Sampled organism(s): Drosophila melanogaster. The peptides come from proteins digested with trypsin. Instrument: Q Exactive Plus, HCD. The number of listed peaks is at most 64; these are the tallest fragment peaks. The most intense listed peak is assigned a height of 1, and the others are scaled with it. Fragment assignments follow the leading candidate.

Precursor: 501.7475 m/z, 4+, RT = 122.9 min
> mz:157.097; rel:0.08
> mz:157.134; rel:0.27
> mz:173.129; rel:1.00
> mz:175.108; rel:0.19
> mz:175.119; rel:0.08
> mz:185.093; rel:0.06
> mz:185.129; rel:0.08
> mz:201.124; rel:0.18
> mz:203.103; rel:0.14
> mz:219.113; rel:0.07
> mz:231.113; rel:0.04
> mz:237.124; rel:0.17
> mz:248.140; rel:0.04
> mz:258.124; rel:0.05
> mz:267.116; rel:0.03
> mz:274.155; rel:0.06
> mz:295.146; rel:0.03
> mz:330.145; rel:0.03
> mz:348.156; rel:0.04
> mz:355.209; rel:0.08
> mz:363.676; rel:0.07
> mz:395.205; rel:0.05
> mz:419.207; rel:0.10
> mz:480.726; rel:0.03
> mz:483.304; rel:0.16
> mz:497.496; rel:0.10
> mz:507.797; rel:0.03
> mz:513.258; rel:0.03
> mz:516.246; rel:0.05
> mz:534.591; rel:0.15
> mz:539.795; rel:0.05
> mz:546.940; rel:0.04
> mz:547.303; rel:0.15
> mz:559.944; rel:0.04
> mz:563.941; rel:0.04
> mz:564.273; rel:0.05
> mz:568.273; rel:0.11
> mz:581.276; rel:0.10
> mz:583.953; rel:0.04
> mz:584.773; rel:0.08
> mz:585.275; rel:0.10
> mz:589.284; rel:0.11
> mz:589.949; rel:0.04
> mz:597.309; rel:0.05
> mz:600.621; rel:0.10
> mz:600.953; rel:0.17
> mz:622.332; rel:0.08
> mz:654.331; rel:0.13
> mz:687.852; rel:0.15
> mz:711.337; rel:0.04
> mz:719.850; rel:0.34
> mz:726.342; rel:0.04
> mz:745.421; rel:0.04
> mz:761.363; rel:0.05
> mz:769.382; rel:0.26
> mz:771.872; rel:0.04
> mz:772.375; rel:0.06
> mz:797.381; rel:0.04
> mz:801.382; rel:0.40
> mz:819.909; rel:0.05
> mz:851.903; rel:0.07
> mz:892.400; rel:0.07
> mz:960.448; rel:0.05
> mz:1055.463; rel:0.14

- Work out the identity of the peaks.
  175.119 -> y1+ +R, 419.207 -> y3+ +PM(ox), 547.303 -> y4+ +K, 274.155 -> y4++, 539.795 -> y8++, 597.309 -> y9++ +D, 654.331 -> y10++ +N, 719.850 -> y11++ +M, 801.382 -> y12++ +Y, 534.591 -> y12+++, 851.903 -> y13++ +T, 568.273 -> y13+++, 201.124 -> b2+ +SL, 355.209 -> y3-CH4SO+, 483.304 -> y4-CH4SO+, 507.797 -> y8-CH4SO++, 622.332 -> y10-CH4SO++, 687.852 -> y11-CH4SO++, 711.337 -> y11-NH3++, 769.382 -> y12-CH4SO++, 819.909 -> y13-CH4SO++, 589.284 -> b10-H2O++, 173.129 -> a2+, 497.496 -> prec-NH3++++, 175.108 -> int TT-CO, 185.093 -> int TT-H2O, 203.103 -> int TT

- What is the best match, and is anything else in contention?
  SLTTYMNDRIFDKPM(ox)R
Certainty: confident

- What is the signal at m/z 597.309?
  The peak at m/z 597.309 is assigned to y9++, which represents the last 9 residues (DRIFDKPMR), charge 2+.

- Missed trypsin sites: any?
  Missed cleavage count: 1; located after R9.

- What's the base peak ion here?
  That peak, m/z 173.129, is a2+: the first 2 residues (SL), charge 1+, minus CO.

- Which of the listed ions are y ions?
  y1, y3, y4, y8, y9, y10, y11, y12 and y13.